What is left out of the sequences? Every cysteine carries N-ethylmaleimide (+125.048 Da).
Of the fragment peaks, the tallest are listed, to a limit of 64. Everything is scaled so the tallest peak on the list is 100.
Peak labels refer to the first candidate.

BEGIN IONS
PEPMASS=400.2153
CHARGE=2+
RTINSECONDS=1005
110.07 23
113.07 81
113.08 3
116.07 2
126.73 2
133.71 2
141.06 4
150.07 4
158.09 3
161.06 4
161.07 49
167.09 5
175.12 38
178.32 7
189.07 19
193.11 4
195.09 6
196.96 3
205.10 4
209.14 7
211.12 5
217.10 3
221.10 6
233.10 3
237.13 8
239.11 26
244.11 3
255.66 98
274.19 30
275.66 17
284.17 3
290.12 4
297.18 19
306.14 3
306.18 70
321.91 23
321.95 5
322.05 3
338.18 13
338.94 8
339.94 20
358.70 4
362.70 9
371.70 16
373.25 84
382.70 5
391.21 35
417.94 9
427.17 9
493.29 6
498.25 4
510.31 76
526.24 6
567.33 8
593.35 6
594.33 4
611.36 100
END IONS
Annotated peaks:
175.12 → y1+
274.19 → y2+
510.31 → y4+
255.66 → y4++
567.33 → y5+
284.17 → y5++
233.10 → b2+
290.12 → b3+
526.24 → b5+
158.09 → y1-NH3+
493.29 → y4-NH3+
275.66 → y5-NH3++
205.10 → a2+
498.25 → a5+
391.21 → precursor-H2O++
110.07 → imm(H)
Peptide call: TMGVHVR [about even, 40%]; else TMGHVVR [less likely, 15%]
Precursor neutral mass: 798.416 Da

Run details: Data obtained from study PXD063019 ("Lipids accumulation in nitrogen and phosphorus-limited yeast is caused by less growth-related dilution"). Species in the dataset: Yarrowia lipolytica and Rhodotorula toruloides. Sample details: strain: IFO0880; material: cells; method: label-free data-dependent acquisition, Orbitrap Fusion Lumos. Enzymatic digestion was performed using trypsin. Fragmented by HCD.